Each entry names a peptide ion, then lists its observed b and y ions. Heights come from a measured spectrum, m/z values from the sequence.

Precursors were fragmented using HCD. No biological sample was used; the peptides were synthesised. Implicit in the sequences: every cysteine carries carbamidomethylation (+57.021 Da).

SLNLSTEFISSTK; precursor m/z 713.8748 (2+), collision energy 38
147.113 21 y1+
201.123 83 b2+
248.160 25 y2+
315.166 67 b3+
335.193 36 y3+
422.225 100 y4+
428.250 7 b4+
535.309 31 y5+
670.359 1 y12++
682.377 28 y6+
811.420 11 y7+
892.441 1 b8+
912.467 18 y8+
999.499 36 y9+
1112.583 7 y10+
1226.626 5 y11+

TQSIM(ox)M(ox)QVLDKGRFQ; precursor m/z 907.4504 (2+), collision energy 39
147.076 14 y1+
230.114 61 b2+
294.145 9 y2+
317.146 30 b3+
450.246 6 y3+
507.267 29 y4+
635.362 100 y5+
750.389 30 y6+
863.473 37 y7+
962.542 25 y8+
1090.600 18 y9+

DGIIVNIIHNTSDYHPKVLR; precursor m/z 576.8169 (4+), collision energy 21
173.056 1 b2+
175.119 1 y1+
286.140 19 b3+
306.713 1 y5++
375.243 1 y6++
399.224 5 b4+
456.774 4 y7++
489.588 1 y12+++
498.292 1 b5+
514.288 1 y8++
527.283 2 y13+++
557.804 1 y9++
564.978 1 y14+++
602.992 13 y15+++
608.328 1 y10++
612.419 1 y5+
636.015 44 y16+++
639.999 1 b17+++
665.349 1 y11++
673.709 100 y17+++
711.404 3 y18+++
730.411 1 y19+++
733.879 2 y12++
790.421 1 y13++
846.963 1 y14++
903.984 1 y15++

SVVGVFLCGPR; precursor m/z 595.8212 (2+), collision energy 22
175.119 1 y1+
187.108 50 b2+
272.172 4 y2+
286.176 24 b3+
329.193 17 y3+
343.198 21 b4+
375.192 2 y6++
424.726 4 y7++
442.266 21 b5+
453.237 3 y8++
489.224 23 y4+
502.771 100 y9++
552.305 1 y10++
589.334 5 b6+
602.308 26 y5+
702.419 4 b7+
749.376 88 y6+
848.445 15 y7+
862.449 3 b8+
905.466 75 y8+
919.471 1 b9+
1004.535 39 y9+

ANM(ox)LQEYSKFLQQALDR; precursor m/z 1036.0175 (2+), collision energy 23
175.119 94 y1+
333.123 25 b3+
403.230 23 y3+
474.267 20 y4+
574.265 18 b5+
602.326 16 y5+
703.308 22 b6+
730.384 26 y6+
843.468 61 y7+
943.477 19 y15++
990.537 100 y8+
1081.498 25 b9+
1205.664 43 y10+
1228.567 25 b10+
1368.727 28 y11+
1497.770 17 y12+

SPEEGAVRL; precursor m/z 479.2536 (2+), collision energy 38
132.102 1 y1+
185.092 43 b2+
229.658 1 y4++
258.169 1 y5++
288.203 10 y2+
314.135 16 b3+
387.271 11 y3+
413.706 1 b8++
435.738 16 y8++
443.177 2 b4+
458.309 9 y4+
515.330 92 y5+
644.373 95 y6+
670.304 1 b7+
773.415 100 y7+
870.468 6 y8+

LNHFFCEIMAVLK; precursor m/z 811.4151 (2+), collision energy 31
147.113 54 y1+
228.134 4 b2+
260.197 76 y2+
359.265 22 y3+
365.193 100 b3+
430.302 28 y4+
474.705 11 b7++
512.262 28 b4+
531.247 21 b8++
561.343 23 y5+
596.768 14 b9++
629.322 1 y10++
632.286 9 b10++
659.330 17 b5+
674.427 10 y6+
697.852 96 y11++
754.873 19 y12++
803.470 11 y7+
819.361 7 b6+
948.403 39 b7+
963.500 34 y8+
1061.487 44 b8+
1110.569 88 y9+
1192.528 21 b9+
1257.637 65 y10+
1263.565 44 b10+
1362.633 18 b11+
1394.696 10 y11+
1475.717 3 b12+

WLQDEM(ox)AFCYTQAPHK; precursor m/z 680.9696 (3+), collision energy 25
147.113 14 y1+
300.171 11 b2+
381.224 14 y3+
452.262 5 y4+
502.735 6 y8++
576.269 3 y9++
580.320 3 y5+
681.368 100 y6+
685.305 4 y11++
807.340 18 y13++
844.431 28 y7+
871.369 33 y14++
890.371 13 b7+
927.911 21 y15++
1004.462 22 y8+
1151.530 9 y9+
1222.567 4 y10+

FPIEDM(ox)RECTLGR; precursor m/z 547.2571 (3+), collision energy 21
175.119 4 y1+
245.128 21 b2+
358.213 6 b3+
487.255 5 b4+
519.745 85 y8++
577.258 12 y9++
602.282 36 b5+
641.779 45 y10++
698.321 100 y11++
746.848 42 y12++

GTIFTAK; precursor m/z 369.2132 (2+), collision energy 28
147.113 19 y1+
159.076 24 b2+
218.150 28 y2+
233.637 1 y4++
272.160 1 b3+
290.179 8 y5++
319.198 43 y3+
340.703 1 y6++
466.266 100 y4+
579.350 68 y5+
680.398 1 y6+